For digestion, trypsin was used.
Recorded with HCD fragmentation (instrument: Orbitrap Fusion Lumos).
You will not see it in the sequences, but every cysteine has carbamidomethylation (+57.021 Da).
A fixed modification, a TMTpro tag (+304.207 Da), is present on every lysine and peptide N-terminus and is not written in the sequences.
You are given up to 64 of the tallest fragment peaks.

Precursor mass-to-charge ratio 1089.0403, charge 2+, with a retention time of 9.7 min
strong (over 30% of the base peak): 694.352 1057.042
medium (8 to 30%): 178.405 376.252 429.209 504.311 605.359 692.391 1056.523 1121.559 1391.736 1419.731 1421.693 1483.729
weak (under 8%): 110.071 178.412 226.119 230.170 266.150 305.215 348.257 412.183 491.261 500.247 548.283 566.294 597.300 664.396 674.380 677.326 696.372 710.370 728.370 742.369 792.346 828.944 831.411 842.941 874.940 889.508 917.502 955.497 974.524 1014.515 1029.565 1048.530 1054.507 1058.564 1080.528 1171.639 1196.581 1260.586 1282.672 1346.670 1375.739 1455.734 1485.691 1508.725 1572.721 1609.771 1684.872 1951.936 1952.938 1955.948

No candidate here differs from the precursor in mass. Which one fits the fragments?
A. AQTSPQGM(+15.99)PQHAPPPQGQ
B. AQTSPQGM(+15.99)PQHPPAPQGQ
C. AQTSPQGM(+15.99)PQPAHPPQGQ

Option B, AQTSPQGM(+15.99)PQHPPAPQGQ.

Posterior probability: 0.99
Identified fragments:
429.209,y4
500.247,y5
597.300,y6
694.352,y7
831.411,y8
1056.523,y10
1260.586,y12
1485.691,y14
1572.721,y15
376.252,b1
504.311,b2
605.359,b3
692.391,b4
917.502,b6
974.524,b7
1121.559,b8
1346.670,b10
1483.729,b11
742.369,b11++
874.940,b14++
412.183,y4-NH3
677.326,y7-NH3
1196.581,y12-CH4SO
1421.693,y14-CH4SO
1508.725,y15-CH4SO
1609.771,y16-CH4SO
674.380,b4-H2O
1282.672,b10-CH4SO
1419.731,b11-CH4SO
1684.872,b14-CH4SO
348.257,a1
664.396,a4
889.508,a6
1455.734,a11
1057.042,p-CH4SO++
1080.528,p-NH3++
226.119,internal-PQ
266.150,internal-PPA
491.261,internal-PPAPQ
548.283,internal-PPAPQG
110.071,immonium H
305.215,intact tag